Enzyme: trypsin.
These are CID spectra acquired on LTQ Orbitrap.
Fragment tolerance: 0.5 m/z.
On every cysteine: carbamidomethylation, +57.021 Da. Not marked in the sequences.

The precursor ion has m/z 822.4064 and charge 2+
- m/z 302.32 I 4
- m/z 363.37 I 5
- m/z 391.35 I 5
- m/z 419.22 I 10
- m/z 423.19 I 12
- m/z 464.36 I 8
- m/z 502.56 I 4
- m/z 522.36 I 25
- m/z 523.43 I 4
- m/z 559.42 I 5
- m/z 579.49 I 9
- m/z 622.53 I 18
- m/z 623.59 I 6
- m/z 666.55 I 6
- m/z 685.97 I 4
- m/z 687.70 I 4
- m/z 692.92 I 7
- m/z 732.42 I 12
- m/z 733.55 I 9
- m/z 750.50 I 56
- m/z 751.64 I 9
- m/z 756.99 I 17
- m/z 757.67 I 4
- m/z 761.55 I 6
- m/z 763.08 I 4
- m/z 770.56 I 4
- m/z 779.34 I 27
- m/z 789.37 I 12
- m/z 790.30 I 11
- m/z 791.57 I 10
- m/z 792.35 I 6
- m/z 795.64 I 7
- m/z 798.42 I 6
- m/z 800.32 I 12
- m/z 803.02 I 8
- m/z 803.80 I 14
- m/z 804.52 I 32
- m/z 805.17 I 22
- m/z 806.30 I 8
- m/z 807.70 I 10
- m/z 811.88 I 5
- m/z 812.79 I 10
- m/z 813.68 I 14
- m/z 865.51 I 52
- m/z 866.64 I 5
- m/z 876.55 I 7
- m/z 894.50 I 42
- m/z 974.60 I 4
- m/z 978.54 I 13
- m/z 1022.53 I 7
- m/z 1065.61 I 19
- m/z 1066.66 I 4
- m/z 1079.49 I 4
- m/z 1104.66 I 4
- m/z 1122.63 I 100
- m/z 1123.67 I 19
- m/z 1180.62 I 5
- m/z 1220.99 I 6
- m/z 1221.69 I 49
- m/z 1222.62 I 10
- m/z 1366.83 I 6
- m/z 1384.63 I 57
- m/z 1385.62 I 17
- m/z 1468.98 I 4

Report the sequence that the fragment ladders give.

The precursor at m/z 822.4064 with charge 2+ has a neutral mass of 1642.798 Da.

From the C-terminus, the y series, with water plus one proton (19.018) as its origin:
y? 363.37: +344.35 = a stretch of undetermined residues
y? 464.36: +100.99 = T
y? 622.53: +158.17 = a gap, perhaps A + S, or G + T
y? 750.50: +127.97 = K/Q
y? 865.51: +115.01 = D
y? 978.54: +113.03 = L/I
y? 1065.61: +87.07 = S
y? 1122.63: +57.02 = G
y? 1221.69: +99.06 = V
y? 1384.63: +162.94 = Y
How far from the last y ion to MH+? 259.18 = a gap, perhaps C(+57.02) + V, or K/Q + M

From a start of one proton (1.007), the b ions read from the N-terminal end:
b? 423.19: +422.18 = a stretch of undetermined residues
b? 522.36: +99.17 = V
b? 579.49: +57.13 = G
b? 666.55: +87.06 = S
b? 894.50: +227.95 = a gap, perhaps D + L/I, or E + V, or M + P, or N + N
b? 1022.53: +128.03 = K/Q
b? 1079.49: +56.96 = G
b? 1180.62: +101.13 = T

Together the steps give [gap 259.18]YVGSLD(K/Q)GTT[gap 344.35], with each open stretch written as its mass. Each L may be isoleucine.

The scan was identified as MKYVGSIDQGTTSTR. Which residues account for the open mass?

- MK: calculated 259.135, observed 259.18
- STR: calculated 344.181, observed 344.35
The whole peptide comes to 1642.798 Da, against 1642.798 measured.

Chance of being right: 0.99
Matched peaks:
y11	1122.63
y13	1384.63
y7	750.50
y8	865.51
y12	1221.69
b8	894.50
b4	522.36
y10	1065.61
y11 isotope	1123.67
y6	622.53
y13 isotope	1385.62
y14^2+	756.99
precursor-H2O^2+	813.68
y9	978.54
b3	423.19
y7-H2O	732.42
y12 isotope	1222.62
b5	579.49
y7 isotope	751.64
y4	464.36
b8-H2O	876.55
y13^2+	692.92
b9	1022.53
y6 isotope	623.59
b7-H2O	761.55
y13-H2O	1366.83
b6	666.55
y8 isotope	866.64
b11	1180.62
y3	363.37
y10 isotope	1066.66
b10	1079.49
b4 isotope	523.43
y11-H2O	1104.66